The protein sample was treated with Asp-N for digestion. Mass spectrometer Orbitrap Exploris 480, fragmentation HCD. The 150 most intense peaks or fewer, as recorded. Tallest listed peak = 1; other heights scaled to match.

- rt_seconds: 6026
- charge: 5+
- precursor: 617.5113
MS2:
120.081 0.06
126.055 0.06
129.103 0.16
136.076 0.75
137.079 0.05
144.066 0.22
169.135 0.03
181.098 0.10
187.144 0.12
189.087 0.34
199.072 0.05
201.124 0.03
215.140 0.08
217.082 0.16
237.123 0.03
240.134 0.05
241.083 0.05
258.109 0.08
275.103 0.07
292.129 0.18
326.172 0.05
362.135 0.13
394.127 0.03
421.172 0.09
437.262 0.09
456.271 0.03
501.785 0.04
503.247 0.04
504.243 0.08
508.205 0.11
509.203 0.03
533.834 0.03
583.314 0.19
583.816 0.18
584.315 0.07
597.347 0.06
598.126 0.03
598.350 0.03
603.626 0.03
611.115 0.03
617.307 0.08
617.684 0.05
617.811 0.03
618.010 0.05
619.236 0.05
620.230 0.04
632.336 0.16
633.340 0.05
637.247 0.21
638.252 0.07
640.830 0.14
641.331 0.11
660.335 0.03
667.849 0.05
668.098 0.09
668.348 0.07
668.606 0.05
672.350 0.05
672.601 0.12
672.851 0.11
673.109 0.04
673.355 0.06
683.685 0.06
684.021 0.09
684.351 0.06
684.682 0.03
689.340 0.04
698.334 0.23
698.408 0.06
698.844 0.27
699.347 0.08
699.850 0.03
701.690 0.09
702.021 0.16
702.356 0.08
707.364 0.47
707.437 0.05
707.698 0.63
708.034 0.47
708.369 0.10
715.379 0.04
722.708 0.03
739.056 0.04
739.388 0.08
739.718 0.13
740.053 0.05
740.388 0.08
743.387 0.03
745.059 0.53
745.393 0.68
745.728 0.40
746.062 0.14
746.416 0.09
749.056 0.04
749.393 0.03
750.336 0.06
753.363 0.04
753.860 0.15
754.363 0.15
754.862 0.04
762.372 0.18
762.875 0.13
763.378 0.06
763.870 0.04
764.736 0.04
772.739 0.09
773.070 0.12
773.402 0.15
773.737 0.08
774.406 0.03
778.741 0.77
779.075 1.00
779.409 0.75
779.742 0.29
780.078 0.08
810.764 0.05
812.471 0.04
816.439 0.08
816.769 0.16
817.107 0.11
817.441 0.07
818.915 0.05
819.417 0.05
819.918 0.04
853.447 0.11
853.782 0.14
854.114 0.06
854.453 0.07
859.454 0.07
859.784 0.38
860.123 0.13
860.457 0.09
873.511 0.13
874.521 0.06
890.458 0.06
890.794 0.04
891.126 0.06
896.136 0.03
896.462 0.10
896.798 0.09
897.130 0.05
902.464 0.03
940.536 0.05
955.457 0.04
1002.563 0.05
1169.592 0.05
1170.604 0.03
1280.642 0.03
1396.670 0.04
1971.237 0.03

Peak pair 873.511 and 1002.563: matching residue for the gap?
Peak-to-peak difference 129.052; matches glutamate (E), residue mass 129.043.

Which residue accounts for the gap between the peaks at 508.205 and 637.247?
A residue mass of 129.043, that of glutamate (E), matches the observed gap of 129.042.

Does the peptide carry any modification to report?
Nope.

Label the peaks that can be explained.
- 504.243: y4
- 632.336: y5
- 873.511: y7
- 437.262: y7^2+
- 1002.563: y8
- 501.785: y8^2+
- 583.314: y9^2+
- 1280.642: y10
- 640.830: y10^2+
- 698.334: y11^2+
- 762.372: y12^2+
- 818.915: y13^2+
- 683.685: y16^3+
- 707.364: y17^3+
- 745.059: y18^3+
- 778.741: y19^3+
- 816.439: y20^3+
- 859.454: y21^3+
- 217.082: b2
- 508.205: b4
- 637.247: b5
- 750.336: b6
- 660.335: b11^2+
- 689.340: y11-H2O^2+
- 753.363: y12-H2O^2+
- 753.860: y12-NH3^2+
- 199.072: b2-H2O
- 362.135: b3-H2O
- 619.236: b5-H2O
- 620.230: b5-NH3
- 189.087: a2
- 187.144: internal LT-CO
- 215.140: internal LT
- 258.109: internal QE
- 292.129: internal YQ
- 394.127: internal DDY
- 421.172: internal YQE
- 136.076: Imm-Y
- 137.079: Imm-Y isotope
- 583.816: y9^2+ isotope
- 584.315: y9^2+ 2nd isotope
- 633.340: y5 isotope
- 638.252: b5 isotope
- 641.331: y10^2+ isotope
- 684.021: y16^3+ isotope
- 684.351: y16^3+ 2nd isotope
- 684.682: y16^3+ 3rd isotope
- 707.698: y17^3+ isotope
- 708.034: y17^3+ 2nd isotope
- 708.369: y17^3+ 3rd isotope
- 745.393: y18^3+ isotope
- 745.728: y18^3+ 2nd isotope
- 746.062: y18^3+ 3rd isotope
- 754.363: y12-NH3^2+ isotope
- 754.862: y12-NH3^2+ 2nd isotope
- 762.875: y12^2+ isotope
- 763.378: y12^2+ 2nd isotope
- 779.075: y19^3+ isotope
- 779.409: y19^3+ 2nd isotope
- 779.742: y19^3+ 3rd isotope
- 816.769: y20^3+ isotope
- 817.107: y20^3+ 2nd isotope
- 817.441: y20^3+ 3rd isotope
- 819.417: y13^2+ isotope
- 819.918: y13^2+ 2nd isotope
- 874.521: y7 isotope

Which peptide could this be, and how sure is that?
DTYQELTLARQQLQDDYEKLKREEA
Confidence in the match: 0.99

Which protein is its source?
Kinesin-like protein (LOC113504608, A0A7E5WR31), residues 738 to 762.

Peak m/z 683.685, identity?
m/z 683.685 corresponds to y16^3+, i.e. the last 16 residues (RQQLQDDYEKLKREEA), charge 3+.

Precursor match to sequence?
From the calculated m/z, 617.5114, an error of -0.2 ppm follows.

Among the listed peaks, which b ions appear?
b2, b4, b5, b6 and b11.